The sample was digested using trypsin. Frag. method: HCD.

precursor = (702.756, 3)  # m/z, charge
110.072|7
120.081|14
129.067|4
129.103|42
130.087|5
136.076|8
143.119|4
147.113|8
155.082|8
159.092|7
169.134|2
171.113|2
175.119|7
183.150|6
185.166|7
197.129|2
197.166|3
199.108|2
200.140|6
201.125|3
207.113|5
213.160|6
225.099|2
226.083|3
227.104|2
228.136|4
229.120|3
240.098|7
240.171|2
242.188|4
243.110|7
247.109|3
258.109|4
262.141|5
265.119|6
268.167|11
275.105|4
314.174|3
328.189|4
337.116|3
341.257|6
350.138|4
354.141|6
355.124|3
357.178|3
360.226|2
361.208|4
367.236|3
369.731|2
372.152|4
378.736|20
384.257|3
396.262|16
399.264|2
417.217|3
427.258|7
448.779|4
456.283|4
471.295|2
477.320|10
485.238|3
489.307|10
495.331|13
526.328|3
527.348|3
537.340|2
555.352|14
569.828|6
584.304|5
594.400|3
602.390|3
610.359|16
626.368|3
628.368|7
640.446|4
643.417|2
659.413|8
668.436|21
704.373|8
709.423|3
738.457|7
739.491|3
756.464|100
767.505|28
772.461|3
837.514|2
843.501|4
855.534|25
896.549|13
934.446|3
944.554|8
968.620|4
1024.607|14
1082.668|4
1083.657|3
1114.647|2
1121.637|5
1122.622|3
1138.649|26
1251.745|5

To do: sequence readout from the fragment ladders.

The 3+ precursor at m/z 702.756 corresponds to a neutral mass of 2105.246 Da.

Reading from the C-terminal end, the y series starts at water plus a proton (19.018):
y1 147.113: +128.095 = K
y2 262.141: +115.028 = D
y3 361.208: +99.067 = V
y4 489.307: +128.099 = K
y5 602.390: +113.083 = L/I
y6 659.413: +57.023 = G
y7 756.464: +97.051 = P
y8 855.534: +99.070 = V
y9 968.620: +113.086 = L/I
y10 1082.668: +114.048 = N
Last y ion to whole peptide (MH+): 1023.59 = an open gap

b fragments, read from the N-terminus, starting with one proton (1.007):
b2 242.188: +241.181 = possibly K + L/I (order not shown)
b3 341.257: +99.069 = V
b4 456.283: +115.026 = D
b5 555.352: +99.069 = V
b6 668.436: +113.084 = L/I
b7 767.505: +99.069 = V
b8 896.549: +129.044 = E
b9 1024.607: +128.058 = Q
b10 1138.649: +114.042 = N
b11 1251.745: +113.096 = L/I

Result: <gap 241.181>VDVLVEQNLVPGLKVDK, incomplete where a mass is shown. Leu and Ile weigh the same, so both are written L.

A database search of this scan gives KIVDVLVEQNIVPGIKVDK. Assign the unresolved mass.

KI accounts for the 241.181 gap (calc. 241.179).
Peptide mass: 2105.246 Da (calculated).

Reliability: 0.99
Explained peaks:
756.46,y7
129.10,y1-H2O
767.51,b7
1138.65,b10
855.53,y8
668.44,b6
378.74,y7^2+
610.36,internal PGIKVD
396.26,internal PGIK
555.35,b5
1024.61,b9
896.55,b8
495.33,internal PGIKV
268.17,internal PGI
489.31,y4
659.41,y6
147.11,y1
155.08,internal PG
185.17,internal IV-CO
427.26,internal IVDV
738.46,y7-H2O
243.11,internal QN
240.10,internal EQ-H2O
569.83,b10^2+
200.14,internal NI-CO
213.16,internal IV
341.26,b3
354.14,internal EQN-H2O
130.09,y1-NH3
1251.75,b11
262.14,y2
328.19,internal IVD
258.11,internal EQ
143.12,internal GI-CO
640.45,a6
361.21,y3
968.62,y9
372.15,internal EQN
456.28,b4
228.14,internal NI
1082.67,y10
242.19,b2
448.78,b8^2+
229.12,internal VE
314.17,internal VDV
626.37,b11^2+
201.13,internal VE-CO
357.18,internal VEQ
384.26,b7^2+
485.24,internal EQNI
367.24,internal IVPG
602.39,y5
171.11,internal GI
537.34,b5-H2O
197.13,internal VP
471.30,y4-H2O
837.51,y8-H2O
169.13,internal VP-CO
369.73,y7-H2O^2+